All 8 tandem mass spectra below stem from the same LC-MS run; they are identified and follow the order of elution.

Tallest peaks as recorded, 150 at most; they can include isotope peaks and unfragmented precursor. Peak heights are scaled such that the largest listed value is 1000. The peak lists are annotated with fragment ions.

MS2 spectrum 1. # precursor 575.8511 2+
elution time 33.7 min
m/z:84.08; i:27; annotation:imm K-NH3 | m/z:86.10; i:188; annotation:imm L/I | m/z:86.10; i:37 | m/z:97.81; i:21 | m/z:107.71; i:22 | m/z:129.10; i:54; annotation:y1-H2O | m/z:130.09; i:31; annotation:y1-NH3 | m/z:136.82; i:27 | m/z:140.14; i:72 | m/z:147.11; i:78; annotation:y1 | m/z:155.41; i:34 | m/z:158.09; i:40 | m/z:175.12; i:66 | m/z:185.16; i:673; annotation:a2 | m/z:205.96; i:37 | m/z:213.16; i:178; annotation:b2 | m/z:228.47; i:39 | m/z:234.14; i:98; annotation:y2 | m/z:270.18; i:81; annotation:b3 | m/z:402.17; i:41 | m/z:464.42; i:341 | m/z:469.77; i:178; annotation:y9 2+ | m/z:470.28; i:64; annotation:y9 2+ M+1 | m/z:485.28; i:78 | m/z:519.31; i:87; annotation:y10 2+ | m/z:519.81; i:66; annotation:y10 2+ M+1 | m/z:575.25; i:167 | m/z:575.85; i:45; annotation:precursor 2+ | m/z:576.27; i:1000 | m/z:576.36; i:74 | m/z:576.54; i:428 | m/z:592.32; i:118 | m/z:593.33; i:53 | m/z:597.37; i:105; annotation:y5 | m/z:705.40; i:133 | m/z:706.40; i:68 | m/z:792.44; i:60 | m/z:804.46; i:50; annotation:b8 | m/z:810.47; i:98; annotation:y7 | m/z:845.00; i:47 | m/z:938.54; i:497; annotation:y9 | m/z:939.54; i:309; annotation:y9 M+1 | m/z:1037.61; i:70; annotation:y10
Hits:
1. LVGANVHLISK (confidence 0.99)
Formula: C52H91N15O14 | Measured neutral mass: 1149.688 Da

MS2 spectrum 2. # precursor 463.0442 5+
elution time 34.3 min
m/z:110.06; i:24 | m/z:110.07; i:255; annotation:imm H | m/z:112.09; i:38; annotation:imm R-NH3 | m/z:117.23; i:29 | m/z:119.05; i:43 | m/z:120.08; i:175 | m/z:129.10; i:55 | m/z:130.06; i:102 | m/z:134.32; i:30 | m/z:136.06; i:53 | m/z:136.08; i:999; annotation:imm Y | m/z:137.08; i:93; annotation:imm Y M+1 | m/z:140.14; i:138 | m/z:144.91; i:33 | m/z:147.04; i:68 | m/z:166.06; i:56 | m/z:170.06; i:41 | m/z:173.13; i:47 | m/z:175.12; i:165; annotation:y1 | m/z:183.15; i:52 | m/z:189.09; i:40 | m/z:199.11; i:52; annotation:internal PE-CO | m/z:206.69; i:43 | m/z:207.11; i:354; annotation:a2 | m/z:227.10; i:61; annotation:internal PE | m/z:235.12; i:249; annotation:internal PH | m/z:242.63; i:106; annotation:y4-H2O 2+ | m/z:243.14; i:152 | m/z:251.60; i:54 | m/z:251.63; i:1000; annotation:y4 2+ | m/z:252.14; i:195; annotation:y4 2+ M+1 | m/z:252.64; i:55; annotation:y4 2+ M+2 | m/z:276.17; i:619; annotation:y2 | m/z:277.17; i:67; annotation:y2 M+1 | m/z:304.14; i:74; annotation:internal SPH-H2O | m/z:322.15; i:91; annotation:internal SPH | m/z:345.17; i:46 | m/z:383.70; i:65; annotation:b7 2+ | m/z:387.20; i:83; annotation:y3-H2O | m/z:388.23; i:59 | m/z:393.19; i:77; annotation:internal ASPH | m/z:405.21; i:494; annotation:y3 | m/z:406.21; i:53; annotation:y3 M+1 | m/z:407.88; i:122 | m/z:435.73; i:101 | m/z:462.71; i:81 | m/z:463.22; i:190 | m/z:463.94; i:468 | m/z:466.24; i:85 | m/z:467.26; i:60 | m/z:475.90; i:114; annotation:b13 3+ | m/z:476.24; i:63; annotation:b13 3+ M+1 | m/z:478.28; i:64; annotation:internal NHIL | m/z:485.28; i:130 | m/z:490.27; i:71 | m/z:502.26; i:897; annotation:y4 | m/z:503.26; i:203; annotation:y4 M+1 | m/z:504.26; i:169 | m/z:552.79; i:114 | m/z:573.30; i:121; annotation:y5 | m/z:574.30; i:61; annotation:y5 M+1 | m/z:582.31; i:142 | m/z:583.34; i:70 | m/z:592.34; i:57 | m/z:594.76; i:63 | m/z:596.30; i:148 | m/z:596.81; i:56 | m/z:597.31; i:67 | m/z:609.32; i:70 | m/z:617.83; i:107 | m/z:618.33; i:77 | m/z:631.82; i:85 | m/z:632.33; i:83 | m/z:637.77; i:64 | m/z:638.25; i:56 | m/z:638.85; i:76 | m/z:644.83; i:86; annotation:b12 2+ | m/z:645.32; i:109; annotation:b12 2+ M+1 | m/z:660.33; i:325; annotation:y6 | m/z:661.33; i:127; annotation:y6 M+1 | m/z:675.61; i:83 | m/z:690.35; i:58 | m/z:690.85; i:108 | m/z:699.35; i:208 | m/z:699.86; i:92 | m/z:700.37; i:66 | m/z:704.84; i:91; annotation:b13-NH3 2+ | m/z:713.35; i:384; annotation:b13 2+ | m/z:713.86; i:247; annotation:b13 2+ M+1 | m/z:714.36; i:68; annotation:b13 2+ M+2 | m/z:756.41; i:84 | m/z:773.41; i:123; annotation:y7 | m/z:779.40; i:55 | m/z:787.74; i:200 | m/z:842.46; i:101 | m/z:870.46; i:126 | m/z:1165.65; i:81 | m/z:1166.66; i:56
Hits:
1. YASPHPILASHNHILSAPETR (confidence 0.99)
Formula: C103H159N31O30 | Measured neutral mass: 2310.185 Da

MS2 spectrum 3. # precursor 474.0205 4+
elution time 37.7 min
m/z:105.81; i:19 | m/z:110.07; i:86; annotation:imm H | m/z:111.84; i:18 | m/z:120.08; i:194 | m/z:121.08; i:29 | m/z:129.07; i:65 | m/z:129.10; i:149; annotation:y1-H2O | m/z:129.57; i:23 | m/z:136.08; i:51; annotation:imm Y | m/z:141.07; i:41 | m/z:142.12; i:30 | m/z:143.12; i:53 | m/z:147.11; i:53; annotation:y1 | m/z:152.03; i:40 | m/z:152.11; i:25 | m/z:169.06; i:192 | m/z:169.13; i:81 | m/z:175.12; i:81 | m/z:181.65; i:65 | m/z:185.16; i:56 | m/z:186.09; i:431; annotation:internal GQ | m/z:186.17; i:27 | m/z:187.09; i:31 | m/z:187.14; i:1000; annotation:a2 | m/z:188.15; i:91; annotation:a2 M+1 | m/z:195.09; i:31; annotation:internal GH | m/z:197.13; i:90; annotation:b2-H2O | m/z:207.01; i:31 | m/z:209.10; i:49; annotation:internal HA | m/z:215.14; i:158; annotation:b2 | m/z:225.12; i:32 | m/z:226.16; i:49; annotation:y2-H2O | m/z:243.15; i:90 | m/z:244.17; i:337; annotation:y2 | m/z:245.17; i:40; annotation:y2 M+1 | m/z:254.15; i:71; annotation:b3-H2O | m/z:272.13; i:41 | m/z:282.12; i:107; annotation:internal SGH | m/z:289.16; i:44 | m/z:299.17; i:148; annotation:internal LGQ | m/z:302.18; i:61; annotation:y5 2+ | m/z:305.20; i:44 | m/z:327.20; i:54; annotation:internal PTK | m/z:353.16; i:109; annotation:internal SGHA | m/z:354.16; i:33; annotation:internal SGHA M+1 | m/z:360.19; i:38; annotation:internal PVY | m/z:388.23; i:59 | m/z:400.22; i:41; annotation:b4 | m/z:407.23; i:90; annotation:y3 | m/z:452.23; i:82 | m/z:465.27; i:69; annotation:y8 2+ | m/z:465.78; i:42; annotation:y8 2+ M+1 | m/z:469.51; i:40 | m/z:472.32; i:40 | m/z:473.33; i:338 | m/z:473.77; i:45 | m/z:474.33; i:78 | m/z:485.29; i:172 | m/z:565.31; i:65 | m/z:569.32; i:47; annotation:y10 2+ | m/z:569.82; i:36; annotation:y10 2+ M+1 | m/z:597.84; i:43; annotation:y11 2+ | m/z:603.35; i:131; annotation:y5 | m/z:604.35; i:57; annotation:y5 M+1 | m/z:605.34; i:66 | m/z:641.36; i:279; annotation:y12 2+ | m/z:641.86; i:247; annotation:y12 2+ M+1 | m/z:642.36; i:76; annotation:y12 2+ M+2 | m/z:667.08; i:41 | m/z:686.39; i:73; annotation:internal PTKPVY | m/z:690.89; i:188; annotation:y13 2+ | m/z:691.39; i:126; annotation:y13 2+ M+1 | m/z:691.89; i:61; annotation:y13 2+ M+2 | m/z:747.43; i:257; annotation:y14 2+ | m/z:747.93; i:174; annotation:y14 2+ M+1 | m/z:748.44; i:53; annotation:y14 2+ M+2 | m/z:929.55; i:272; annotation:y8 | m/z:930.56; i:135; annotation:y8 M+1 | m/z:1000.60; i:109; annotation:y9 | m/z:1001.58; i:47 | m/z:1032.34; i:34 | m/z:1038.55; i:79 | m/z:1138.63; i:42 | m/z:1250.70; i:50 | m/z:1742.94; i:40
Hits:
1. TLGQLVSGHAPTKPVYPK (confidence 0.99)
Formula: C87H141N23O24 | Measured neutral mass: 1892.053 Da

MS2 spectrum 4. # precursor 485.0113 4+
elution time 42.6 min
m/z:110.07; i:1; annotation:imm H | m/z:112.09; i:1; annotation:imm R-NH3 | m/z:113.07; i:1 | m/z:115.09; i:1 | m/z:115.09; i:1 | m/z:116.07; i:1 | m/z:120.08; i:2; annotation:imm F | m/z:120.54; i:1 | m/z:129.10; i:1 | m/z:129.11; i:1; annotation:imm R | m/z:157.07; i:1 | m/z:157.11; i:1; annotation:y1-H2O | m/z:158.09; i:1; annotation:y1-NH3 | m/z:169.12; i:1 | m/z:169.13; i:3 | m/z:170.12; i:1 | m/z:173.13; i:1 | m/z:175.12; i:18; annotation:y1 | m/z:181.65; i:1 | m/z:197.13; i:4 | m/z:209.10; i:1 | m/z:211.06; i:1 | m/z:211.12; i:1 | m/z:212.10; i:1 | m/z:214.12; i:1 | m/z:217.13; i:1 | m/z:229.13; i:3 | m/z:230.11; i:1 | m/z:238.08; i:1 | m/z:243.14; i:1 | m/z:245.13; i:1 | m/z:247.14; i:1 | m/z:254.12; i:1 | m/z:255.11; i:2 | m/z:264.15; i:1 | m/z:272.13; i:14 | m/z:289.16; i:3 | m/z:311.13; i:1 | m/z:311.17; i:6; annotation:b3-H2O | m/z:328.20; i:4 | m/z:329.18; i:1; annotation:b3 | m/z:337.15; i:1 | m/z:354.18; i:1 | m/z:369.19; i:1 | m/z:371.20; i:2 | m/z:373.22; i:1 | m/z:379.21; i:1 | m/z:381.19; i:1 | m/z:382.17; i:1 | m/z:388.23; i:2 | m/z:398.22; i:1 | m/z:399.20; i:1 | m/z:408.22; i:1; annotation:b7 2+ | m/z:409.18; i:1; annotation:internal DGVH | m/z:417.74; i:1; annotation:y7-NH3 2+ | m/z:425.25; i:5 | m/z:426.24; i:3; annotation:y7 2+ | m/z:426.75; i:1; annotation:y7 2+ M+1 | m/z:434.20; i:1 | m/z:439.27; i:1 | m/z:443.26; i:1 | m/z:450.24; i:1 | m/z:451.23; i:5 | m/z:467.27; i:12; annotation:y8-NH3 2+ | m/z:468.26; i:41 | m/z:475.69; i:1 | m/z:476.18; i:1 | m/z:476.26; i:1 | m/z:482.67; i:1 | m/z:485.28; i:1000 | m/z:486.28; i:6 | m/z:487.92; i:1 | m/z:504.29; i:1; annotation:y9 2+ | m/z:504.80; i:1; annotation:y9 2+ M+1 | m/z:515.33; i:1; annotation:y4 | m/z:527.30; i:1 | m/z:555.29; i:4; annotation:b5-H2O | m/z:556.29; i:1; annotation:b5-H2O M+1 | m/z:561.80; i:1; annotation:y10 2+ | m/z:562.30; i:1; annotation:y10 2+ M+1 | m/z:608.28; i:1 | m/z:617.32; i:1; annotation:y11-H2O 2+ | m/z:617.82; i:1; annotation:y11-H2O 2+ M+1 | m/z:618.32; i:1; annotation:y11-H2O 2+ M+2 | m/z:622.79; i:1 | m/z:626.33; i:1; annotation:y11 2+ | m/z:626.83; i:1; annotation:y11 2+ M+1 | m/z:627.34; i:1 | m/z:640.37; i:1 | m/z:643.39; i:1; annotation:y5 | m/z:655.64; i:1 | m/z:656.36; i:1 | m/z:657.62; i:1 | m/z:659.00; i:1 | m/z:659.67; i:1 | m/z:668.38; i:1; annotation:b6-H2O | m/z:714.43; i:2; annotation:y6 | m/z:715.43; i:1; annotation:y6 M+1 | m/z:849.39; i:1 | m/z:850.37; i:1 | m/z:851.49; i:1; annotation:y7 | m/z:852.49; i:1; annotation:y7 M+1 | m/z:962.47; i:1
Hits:
1. EAKPFIEDGVHAQNLIR (confidence 0.99)
Formula: C86H137N25O26 | Measured neutral mass: 1936.016 Da

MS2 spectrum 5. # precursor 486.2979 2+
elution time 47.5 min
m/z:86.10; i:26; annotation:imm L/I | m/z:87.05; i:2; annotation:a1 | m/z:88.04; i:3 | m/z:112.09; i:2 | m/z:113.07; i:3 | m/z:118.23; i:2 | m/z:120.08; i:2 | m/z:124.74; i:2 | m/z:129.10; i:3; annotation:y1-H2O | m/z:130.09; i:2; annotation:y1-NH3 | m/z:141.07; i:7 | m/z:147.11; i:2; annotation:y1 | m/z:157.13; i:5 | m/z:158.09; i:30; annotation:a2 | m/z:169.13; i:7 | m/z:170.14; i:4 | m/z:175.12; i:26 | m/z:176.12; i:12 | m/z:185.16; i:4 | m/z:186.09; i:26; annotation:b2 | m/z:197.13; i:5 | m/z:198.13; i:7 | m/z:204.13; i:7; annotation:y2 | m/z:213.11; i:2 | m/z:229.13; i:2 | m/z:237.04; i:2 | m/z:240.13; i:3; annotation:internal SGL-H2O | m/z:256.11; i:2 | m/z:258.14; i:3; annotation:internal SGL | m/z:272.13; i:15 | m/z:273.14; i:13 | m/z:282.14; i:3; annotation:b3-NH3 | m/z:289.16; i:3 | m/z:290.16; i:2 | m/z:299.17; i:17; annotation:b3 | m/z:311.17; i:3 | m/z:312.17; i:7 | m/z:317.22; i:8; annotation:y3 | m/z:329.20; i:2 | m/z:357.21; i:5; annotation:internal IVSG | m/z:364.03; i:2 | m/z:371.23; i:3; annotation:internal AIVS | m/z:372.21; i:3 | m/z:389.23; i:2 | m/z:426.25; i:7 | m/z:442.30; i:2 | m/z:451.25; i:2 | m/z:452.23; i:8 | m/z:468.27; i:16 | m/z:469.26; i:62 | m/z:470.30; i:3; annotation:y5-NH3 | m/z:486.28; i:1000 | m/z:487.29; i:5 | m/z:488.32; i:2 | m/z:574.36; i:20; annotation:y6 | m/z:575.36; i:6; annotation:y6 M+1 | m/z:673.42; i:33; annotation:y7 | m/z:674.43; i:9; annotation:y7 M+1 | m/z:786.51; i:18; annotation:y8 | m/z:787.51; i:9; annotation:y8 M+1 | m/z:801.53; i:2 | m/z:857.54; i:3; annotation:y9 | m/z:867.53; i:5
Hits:
1. NAIVSGLLGK (confidence 0.99)
Formula: C43H78N12O13 | Measured neutral mass: 970.581 Da

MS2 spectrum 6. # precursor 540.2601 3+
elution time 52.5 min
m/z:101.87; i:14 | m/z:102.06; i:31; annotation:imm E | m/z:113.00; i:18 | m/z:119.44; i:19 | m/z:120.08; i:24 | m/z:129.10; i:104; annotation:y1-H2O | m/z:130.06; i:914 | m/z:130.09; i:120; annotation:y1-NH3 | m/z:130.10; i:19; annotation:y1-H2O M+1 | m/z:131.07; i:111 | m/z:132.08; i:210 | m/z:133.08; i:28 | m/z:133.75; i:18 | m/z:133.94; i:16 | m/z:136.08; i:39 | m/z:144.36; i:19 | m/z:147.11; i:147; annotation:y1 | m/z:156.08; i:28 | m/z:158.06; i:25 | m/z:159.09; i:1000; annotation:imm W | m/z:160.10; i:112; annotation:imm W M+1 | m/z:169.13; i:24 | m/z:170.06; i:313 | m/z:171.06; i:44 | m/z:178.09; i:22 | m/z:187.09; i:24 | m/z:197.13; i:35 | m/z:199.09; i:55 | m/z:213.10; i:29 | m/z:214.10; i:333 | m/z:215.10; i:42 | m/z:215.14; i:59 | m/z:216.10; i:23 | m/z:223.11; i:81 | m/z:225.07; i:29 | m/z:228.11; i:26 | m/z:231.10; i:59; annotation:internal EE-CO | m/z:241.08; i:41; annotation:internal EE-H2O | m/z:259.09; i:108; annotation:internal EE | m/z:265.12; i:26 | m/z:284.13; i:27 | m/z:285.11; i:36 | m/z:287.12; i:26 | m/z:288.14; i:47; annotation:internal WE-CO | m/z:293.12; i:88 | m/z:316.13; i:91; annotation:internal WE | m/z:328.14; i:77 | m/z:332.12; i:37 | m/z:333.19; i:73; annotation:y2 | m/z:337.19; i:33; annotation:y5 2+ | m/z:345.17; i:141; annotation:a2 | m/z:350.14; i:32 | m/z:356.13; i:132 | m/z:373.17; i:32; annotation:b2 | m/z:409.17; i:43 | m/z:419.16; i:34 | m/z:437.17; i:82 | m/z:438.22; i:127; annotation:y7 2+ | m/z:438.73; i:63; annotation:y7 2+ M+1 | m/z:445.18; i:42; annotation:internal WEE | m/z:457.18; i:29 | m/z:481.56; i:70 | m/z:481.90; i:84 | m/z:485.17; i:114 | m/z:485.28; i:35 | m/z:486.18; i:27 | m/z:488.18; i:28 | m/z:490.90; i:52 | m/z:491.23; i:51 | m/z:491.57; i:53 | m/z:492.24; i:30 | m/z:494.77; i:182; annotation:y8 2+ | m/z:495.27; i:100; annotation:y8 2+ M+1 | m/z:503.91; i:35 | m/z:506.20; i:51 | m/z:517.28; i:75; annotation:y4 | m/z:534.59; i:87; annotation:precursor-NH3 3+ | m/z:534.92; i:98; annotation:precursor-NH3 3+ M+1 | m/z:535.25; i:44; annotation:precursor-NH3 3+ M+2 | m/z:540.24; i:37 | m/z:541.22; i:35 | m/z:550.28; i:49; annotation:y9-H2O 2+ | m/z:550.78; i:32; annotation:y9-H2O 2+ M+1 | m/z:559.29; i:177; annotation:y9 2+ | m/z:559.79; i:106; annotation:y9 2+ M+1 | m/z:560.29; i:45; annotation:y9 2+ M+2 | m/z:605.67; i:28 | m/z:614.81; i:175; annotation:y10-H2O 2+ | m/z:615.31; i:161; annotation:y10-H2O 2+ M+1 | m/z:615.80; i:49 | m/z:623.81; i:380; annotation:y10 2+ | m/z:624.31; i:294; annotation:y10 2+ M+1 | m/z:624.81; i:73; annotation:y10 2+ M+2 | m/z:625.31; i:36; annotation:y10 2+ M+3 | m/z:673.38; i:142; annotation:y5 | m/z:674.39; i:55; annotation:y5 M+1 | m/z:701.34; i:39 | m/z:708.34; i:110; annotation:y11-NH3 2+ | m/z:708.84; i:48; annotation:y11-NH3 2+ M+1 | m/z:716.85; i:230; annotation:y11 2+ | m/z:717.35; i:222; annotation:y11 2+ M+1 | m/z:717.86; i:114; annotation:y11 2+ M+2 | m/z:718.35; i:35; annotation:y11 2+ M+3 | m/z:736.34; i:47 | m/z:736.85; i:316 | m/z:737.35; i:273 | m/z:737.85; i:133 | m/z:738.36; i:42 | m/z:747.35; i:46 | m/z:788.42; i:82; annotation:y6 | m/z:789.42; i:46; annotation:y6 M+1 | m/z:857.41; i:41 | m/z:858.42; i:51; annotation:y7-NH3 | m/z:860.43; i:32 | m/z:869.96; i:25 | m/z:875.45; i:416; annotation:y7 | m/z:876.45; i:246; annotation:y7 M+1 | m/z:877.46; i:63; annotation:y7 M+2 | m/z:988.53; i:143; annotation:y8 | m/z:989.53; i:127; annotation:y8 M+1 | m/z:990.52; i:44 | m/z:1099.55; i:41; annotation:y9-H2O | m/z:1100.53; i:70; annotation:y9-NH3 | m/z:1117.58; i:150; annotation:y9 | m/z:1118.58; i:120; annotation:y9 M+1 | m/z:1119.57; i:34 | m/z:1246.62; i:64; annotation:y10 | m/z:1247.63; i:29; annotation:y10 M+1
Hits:
1. WWEEISDRPSWK (confidence 0.99)
Formula: C76H103N19O21 | Measured neutral mass: 1617.758 Da

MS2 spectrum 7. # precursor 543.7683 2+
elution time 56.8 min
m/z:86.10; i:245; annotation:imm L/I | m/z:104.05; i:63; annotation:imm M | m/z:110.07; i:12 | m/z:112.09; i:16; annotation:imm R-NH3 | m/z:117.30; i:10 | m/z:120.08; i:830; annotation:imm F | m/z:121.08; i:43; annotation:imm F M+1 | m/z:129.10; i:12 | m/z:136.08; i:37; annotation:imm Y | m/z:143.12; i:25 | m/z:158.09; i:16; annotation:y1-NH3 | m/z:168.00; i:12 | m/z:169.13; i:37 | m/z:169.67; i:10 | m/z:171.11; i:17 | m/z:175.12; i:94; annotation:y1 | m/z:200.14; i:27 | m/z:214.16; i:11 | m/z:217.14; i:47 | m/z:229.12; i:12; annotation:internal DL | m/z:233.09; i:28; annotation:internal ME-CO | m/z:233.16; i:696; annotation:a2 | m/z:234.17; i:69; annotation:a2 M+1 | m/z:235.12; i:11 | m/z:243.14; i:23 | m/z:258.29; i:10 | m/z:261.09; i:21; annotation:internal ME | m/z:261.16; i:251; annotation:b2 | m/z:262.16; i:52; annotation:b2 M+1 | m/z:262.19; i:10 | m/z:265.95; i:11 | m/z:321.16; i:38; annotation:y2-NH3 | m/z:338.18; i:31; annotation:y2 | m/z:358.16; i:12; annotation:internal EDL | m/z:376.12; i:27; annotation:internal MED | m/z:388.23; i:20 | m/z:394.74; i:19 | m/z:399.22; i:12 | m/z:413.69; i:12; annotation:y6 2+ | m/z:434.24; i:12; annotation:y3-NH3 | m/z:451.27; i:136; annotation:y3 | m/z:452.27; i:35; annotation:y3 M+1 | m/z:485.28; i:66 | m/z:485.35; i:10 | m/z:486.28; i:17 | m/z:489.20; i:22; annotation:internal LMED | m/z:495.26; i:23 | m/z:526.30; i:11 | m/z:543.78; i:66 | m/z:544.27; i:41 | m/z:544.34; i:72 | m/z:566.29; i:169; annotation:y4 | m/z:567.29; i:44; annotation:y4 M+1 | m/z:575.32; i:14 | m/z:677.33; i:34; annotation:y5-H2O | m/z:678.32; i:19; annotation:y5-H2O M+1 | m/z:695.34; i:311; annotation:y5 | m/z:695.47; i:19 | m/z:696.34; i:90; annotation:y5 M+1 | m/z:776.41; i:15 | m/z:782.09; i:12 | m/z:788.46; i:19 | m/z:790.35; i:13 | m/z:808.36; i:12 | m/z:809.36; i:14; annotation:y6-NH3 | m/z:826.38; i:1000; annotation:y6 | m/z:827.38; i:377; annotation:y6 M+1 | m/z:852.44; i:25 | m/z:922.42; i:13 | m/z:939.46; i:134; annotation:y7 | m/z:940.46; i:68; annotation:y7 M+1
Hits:
1. FLMEDLYR (confidence 0.99)
Formula: C50H75N11O14S | Measured neutral mass: 1085.522 Da

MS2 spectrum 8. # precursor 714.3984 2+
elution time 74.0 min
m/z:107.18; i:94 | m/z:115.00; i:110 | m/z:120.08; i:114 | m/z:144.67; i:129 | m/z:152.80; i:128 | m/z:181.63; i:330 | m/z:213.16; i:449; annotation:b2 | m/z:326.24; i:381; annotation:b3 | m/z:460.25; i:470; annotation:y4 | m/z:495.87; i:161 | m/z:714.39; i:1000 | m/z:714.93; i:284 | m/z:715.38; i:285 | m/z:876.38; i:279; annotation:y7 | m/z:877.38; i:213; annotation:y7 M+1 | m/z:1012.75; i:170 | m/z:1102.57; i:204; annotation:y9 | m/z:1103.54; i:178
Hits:
1. VLLLIWDDPTSR (confidence 0.90)
Formula: C66H106N16O19 | Measured neutral mass: 1426.782 Da

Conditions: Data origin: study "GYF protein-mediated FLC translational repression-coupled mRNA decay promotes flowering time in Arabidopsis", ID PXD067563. Taxonomy: Arabidopsis thaliana. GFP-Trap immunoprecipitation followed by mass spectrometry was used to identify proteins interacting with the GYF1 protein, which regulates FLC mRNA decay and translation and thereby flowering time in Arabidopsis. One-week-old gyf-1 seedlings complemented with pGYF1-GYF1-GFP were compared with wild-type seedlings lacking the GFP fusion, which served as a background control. Sample conditions: material: seedlings; time: 1 week old; genotype: wild type; treatment: GFP-Trap pull-down; extract: GFP-Trap immunoprecipitate, on-bead digest. The digest was prepared with trypsin. The fragmentation method was HCD, and the measurements were made on Orbitrap Eclipse.